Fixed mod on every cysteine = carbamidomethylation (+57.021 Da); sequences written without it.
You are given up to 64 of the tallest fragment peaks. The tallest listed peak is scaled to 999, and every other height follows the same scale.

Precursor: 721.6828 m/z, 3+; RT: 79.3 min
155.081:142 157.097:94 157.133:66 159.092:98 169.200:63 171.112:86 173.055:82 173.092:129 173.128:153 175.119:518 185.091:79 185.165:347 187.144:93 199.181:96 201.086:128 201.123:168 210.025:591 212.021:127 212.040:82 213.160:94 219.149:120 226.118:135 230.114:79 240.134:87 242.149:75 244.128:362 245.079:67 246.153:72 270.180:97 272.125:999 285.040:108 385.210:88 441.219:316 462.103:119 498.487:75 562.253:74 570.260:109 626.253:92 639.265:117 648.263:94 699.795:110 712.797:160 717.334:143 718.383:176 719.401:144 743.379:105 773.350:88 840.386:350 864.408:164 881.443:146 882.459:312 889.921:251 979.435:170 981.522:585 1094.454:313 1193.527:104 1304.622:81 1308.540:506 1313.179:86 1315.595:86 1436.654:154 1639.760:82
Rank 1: DGVIVSGVKDVDDFFEHER [firm]
Calculated mass: 2162.0280 Da; Mass error: -0.7 ppm; Intensity explained: 49%; Cleavages seen: 14 of 18; Protein match: Sorting nexin-6 (SNX6, Q9UNH7); Organism: Homo sapiens; Measured neutral mass: 2162.027 Da; Stretches of unproven order: D1-G2, S6-V8, H17-E18
Explained peaks: 157.10 internal GV; 173.06 b2; 175.12 y1; 185.17 internal VI-CO; 213.16 internal VI; 244.13 a3; 270.18 internal GVI; 272.13 b3; 385.21 b4; 441.22 y3; 570.26 y4; 717.33 y5; 840.39 y14^2+; 864.41 y6; 889.92 y15^2+; 979.44 y7; 1094.45 y8; 1193.53 y9; 1308.54 y10; 1436.65 y11

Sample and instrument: Origin (species): Homo sapiens. Proteomic study of a single rheumatoid arthritis patient with inadequate response to DMARDs, sampled before and after 4 months of IL6 receptor inhibition with tocilizumab. Five leukocyte populations (CD14, CD4, CD8, CD19, CD56) were isolated by positive enrichment and profiled, with three replicate runs per population and time point. Sample details: clinical group: rheumatoid arthritis; material: CD4+ T cells; method: LC-MS/MS Q Exactive. Method used for fragmentation: HCD.